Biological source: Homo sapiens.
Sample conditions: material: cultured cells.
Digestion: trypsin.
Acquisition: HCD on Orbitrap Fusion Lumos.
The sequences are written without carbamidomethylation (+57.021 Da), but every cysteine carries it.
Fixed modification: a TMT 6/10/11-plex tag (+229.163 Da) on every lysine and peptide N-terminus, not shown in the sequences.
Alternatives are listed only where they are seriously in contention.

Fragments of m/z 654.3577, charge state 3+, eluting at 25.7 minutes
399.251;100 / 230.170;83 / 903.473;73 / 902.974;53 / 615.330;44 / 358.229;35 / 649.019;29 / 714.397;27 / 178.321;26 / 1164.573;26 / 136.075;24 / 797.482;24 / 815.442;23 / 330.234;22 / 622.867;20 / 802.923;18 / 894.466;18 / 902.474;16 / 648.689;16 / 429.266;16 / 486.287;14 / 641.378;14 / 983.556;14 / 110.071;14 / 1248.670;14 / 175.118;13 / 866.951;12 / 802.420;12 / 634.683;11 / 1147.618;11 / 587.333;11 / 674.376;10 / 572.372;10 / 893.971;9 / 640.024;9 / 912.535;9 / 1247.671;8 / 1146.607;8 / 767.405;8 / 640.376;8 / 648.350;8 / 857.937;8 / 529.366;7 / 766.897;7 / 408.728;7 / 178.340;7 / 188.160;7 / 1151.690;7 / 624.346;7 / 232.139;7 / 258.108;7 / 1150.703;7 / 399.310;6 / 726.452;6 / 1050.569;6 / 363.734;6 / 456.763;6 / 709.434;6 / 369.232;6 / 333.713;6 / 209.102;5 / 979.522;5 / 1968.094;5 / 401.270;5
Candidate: QAGEVTYADAHKGR (prob. 0.99)
Chemical formula: C79[13C]8H139N23[15N]2O26
Calculated mass: 1960.0532 Da
Precursor mass error: -1.0 ppm
Share of listed intensity explained: 67%
Cleavages seen: 12 of 13
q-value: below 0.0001
Species: Homo sapiens
Observed mass: 1960.051 Da
Order not shown by the fragments: H11-K12
Assignments:
399.251;100 = y5^2 / 230.170;83 = tag ion / 903.473;73 = unassigned / 902.974;53 = unassigned / 615.330;44 = b4 / 358.229;35 = b1 / 649.019;29 = precursor-NH3^3 13C / 714.397;27 = b5 / 178.321;26 = unassigned / 1164.573;26 = b9 / 136.075;24 = Imm-Y / 797.482;24 = y5 / 815.442;23 = b6 / 330.234;22 = a1 / 622.867;20 = unassigned / 802.923;18 = y13^2 13C / 894.466;18 = b13^2 13C / 902.474;16 = unassigned / 648.689;16 = precursor-NH3^3 / 429.266;16 = b2 / 486.287;14 = b3 / 641.378;14 = unassigned / 983.556;14 = y7 / 110.071;14 = Imm-H / 1248.670;14 = unassigned / 175.118;13 = y1 / 866.951;12 = unassigned / 802.420;12 = y13^2 / 634.683;11 = unassigned / 1147.618;11 = y8 13C / 587.333;11 = a4 / 674.376;10 = unassigned / 572.372;10 = y3-NH3 / 893.971;9 = b13^2 / 640.024;9 = unassigned / 912.535;9 = y6 / 1247.671;8 = y9 / 1146.607;8 = y8 / 767.405;8 = y12^2 13C / 640.376;8 = unassigned / 648.350;8 = precursor-H2O^3 / 857.937;8 = unassigned / 529.366;7 = unassigned / 766.897;7 = y12^2 / 408.728;7 = unassigned / 178.340;7 = unassigned / 188.160;7 = unassigned / 1151.690;7 = unassigned / 624.346;7 = y9^2 / 232.139;7 = y2 / 258.108;7 = AGE internal / 1150.703;7 = unassigned / 399.310;6 = unassigned / 726.452;6 = y4 / 1050.569;6 = unassigned / 363.734;6 = y4^2 / 456.763;6 = y6^2 / 709.434;6 = y4-NH3 / 369.232;6 = unassigned / 333.713;6 = unassigned / 209.102;5 = AH internal / 979.522;5 = unassigned / 1968.094;5 = unassigned / 401.270;5 = a2